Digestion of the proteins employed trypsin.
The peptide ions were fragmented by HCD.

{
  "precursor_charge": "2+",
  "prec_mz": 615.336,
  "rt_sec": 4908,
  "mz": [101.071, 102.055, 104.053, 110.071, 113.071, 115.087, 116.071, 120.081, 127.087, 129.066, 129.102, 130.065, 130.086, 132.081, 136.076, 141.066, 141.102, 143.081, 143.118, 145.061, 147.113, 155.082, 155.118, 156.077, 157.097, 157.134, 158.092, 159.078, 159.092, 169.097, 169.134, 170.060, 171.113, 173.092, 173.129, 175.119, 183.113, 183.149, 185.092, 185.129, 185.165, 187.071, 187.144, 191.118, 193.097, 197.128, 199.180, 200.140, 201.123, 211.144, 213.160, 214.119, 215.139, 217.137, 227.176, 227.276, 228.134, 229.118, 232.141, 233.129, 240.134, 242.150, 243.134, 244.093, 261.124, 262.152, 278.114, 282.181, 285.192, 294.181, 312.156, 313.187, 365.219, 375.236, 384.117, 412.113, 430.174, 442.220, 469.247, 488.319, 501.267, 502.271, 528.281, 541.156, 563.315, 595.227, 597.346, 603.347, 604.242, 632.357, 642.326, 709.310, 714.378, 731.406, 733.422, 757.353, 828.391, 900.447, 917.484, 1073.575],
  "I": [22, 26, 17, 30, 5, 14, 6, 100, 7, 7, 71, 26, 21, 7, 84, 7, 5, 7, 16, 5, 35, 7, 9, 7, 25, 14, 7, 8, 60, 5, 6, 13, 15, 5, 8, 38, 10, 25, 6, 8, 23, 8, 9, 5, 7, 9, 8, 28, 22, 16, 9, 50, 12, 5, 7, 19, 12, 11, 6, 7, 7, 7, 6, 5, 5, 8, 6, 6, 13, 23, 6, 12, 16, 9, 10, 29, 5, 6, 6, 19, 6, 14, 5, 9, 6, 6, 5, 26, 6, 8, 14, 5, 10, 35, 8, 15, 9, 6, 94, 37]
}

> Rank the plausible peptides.
[+43.0058]-LGVWQDILSR
How sure: 90%

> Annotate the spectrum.
y1 175.119; y2 262.152; y3 375.236; y4 488.319; y5 603.347; y6 731.406; y7 917.484; y9 1073.575; b1 157.097; b2 214.119; b3 313.187; y1-NH3 158.092; y6-NH3 714.378; y9-H2O++ 528.281; a1 129.102; a3 285.192; int. WQD 430.174; imm(Q) 101.071; imm(W) 159.092

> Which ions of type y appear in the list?
y1, y2, y3, y4, y5, y6, y7 and y9.

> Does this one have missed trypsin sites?
Count: 0.

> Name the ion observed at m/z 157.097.
m/z 157.097 represents b1, namely the first residue (L), charge 1+.